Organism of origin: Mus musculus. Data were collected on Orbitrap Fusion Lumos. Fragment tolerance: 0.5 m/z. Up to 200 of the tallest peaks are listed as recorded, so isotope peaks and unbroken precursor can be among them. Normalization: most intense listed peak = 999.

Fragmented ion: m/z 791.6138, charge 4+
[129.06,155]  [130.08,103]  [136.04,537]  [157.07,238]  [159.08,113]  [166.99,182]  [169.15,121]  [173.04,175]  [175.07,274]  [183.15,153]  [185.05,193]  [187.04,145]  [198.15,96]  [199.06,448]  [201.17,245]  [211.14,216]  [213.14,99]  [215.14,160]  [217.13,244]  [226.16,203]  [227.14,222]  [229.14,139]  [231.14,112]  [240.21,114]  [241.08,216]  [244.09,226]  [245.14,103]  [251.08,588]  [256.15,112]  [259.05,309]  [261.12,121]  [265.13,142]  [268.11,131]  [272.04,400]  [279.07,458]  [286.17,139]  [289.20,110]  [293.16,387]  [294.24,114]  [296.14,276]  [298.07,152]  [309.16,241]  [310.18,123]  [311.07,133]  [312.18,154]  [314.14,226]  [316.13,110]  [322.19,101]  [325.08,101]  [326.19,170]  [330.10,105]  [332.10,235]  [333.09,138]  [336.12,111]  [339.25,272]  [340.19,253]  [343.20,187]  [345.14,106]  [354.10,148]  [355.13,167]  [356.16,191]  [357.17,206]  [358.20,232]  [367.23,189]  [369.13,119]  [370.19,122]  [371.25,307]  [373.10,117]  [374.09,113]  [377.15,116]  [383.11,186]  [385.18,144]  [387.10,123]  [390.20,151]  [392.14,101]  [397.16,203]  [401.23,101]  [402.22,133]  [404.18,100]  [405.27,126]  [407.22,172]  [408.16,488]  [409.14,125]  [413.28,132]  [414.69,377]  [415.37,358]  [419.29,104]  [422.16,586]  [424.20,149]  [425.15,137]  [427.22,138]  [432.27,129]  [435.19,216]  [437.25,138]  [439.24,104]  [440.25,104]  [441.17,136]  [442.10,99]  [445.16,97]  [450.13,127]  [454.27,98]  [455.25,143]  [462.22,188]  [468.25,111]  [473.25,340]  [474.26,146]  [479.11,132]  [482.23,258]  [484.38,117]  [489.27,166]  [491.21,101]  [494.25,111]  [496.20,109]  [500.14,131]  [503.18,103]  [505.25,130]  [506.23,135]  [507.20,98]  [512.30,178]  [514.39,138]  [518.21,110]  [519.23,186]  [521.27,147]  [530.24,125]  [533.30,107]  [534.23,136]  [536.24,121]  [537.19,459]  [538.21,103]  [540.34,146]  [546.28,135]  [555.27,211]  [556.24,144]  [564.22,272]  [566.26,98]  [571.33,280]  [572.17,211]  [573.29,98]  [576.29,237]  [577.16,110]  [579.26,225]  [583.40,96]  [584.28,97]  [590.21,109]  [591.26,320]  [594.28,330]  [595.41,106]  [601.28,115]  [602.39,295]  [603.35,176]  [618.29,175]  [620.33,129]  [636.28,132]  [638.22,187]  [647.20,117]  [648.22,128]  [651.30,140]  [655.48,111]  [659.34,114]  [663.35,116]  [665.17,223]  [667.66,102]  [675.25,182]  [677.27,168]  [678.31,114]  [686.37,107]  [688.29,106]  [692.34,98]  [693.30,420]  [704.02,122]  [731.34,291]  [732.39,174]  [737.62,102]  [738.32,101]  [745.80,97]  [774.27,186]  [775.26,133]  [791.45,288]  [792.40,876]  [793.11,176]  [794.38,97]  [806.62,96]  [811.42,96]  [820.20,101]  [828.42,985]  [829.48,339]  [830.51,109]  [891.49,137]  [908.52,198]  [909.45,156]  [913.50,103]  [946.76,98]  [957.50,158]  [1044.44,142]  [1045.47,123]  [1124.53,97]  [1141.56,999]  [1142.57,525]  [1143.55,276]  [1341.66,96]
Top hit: ATT(ph)PQLTDVSEDLDQQSLPSEPEEALNR
Confidence: fairly high
Also possible: AT(ph)TPQLTDVSEDLDQQSLPSEPEEALNR, very low
Too few site-determining ions to place the modification firmly.
Modifications: phosphorylation on T3
Formula: C128H208N35O56P
Precursor error: +0.6 ppm
Species: Mus musculus
Residues the ladder does not order: A1-T2, P4-Q5, T7-D12, L13-Q16, S17-L18
Fragment annotation (best match):
y1	175.07
y2	289.20
y3	402.22
y4	473.25
y5	602.39
y6	731.34
y7	828.42
y7 2+	414.69
y8	957.50
y9	1044.44
y10	1141.56
y12	1341.66
y16 2+	913.50
b2	173.04
b3	354.10
b5	579.26
b6	692.34
b3-H3PO4	256.15
b3-H2O	336.12
b6-H3PO4	594.28
y4 M+1	474.26
b6-H3PO4 M+1	595.41
y6 M+1	732.39
y7 M+1	829.48
y10 M+1	1142.57